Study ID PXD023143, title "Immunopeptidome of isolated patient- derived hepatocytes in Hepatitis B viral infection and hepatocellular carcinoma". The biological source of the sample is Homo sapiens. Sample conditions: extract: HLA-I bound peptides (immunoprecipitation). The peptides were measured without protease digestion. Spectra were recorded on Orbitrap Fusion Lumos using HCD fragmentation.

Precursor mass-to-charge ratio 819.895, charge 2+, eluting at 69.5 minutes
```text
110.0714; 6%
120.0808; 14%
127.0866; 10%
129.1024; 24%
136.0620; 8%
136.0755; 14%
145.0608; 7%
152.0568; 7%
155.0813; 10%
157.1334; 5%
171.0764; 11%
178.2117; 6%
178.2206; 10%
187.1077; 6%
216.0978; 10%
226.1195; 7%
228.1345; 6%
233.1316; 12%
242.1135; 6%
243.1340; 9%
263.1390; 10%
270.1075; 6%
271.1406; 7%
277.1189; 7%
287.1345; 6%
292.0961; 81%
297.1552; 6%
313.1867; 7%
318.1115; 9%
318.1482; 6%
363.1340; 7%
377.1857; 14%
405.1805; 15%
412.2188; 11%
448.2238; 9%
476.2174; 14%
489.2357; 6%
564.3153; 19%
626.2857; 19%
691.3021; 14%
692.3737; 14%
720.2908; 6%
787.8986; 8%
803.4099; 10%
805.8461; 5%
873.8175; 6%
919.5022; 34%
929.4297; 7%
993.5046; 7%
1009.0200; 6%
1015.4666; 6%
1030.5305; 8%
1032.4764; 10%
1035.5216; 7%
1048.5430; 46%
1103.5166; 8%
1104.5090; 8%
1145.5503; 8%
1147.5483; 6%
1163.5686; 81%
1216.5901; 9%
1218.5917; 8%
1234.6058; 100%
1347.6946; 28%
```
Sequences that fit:
- SGM[+15.9949]IADEVQQRFEL, 99%
Calculated mass: 1637.7719 Da; Intensity explained: 63%; Cleavages seen: 8 of 13; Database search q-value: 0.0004; Source protein: L-2-hydroxyglutarate dehydrogenase, mitochondrial (L2HGDH, Q9H9P8); Species: Homo sapiens
Marked peaks:
120.0808,F immonium
145.0608,b(2)
228.1345,internal-VQ
243.1340,y(2)-H2O
277.1189,internal-FE
292.0961,b(3)
318.1482,internal-GM[+15.9949]I
377.1857,a(4)
405.1805,b(4)
412.2188,b(5)-CH4SO
448.2238,a(5)
476.2174,b(5)
564.3153,y(4)
692.3737,y(5)
720.2908,b(7)
787.8986,parent-CH4SO++
803.4099,y(6)-NH3
919.5022,y(7)
1030.5305,y(8)-H2O
1048.5430,y(8)
1145.5503,y(9)-H2O
1163.5686,y(9)
1216.5901,y(10)-H2O
1234.6058,y(10)
1347.6946,y(11)